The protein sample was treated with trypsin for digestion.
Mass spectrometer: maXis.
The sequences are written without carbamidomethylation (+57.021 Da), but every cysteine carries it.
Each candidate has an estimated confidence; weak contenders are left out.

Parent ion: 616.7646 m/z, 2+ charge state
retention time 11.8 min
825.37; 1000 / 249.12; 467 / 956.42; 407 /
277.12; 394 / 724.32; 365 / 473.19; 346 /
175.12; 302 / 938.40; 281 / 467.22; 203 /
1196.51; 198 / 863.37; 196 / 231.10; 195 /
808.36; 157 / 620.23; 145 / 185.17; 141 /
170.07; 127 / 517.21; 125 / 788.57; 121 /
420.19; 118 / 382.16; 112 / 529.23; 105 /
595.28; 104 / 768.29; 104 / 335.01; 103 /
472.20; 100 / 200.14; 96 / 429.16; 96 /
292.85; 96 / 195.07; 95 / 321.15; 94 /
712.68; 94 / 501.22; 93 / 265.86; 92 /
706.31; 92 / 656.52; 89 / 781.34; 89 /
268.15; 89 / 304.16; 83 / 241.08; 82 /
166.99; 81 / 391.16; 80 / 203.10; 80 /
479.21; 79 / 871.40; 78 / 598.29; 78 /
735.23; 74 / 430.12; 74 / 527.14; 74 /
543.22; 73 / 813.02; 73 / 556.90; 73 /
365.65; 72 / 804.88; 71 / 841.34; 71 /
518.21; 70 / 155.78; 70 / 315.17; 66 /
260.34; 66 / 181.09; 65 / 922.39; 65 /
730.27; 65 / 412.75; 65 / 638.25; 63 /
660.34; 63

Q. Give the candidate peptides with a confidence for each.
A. EFMTEQYER - 99%

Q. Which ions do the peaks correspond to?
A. [(175.12, "y1"), (304.16, "y2"), (467.22, "y3"), (595.28, "y4"), (724.32, "y5"), (825.37, "y6"), (956.42, "y7"), (277.12, "b2"), (638.25, "b5"), (706.31, "y5-H2O"), (938.40, "y7-H2O"), (620.23, "b5-H2O"), (249.12, "a2")]